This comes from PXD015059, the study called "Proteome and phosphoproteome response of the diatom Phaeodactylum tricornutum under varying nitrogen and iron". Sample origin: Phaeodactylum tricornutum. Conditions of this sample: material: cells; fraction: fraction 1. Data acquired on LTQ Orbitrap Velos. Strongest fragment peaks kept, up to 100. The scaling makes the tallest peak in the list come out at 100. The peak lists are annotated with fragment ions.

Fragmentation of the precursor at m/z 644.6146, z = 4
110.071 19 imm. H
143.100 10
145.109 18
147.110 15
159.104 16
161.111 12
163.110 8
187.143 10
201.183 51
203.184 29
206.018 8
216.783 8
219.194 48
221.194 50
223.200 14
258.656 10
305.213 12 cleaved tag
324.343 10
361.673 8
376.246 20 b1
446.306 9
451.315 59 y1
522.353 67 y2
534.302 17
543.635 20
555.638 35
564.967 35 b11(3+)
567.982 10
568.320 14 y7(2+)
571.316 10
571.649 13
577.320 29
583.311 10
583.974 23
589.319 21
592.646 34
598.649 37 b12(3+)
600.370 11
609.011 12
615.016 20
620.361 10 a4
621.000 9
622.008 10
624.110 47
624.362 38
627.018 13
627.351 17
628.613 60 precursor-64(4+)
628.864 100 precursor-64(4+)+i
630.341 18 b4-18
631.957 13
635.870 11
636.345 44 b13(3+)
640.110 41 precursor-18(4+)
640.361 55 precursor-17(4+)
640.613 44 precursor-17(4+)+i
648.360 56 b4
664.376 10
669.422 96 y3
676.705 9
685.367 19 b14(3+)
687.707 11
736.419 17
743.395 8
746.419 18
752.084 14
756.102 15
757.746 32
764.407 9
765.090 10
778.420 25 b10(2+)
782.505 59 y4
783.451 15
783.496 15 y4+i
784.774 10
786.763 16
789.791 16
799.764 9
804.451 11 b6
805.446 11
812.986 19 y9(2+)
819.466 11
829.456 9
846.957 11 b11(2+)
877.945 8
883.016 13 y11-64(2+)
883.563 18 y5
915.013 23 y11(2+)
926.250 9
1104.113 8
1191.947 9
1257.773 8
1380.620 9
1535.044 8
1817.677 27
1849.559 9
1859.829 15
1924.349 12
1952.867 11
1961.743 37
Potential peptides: {"(itraq8)-AGTNVGM(ox)GK(itraq8)DHTLFAK(itraq8)": 0.99}
Theoretical neutral mass: 2574.4356 Da
Mass error: -2.5 ppm
Neutral mass: 2574.429 Da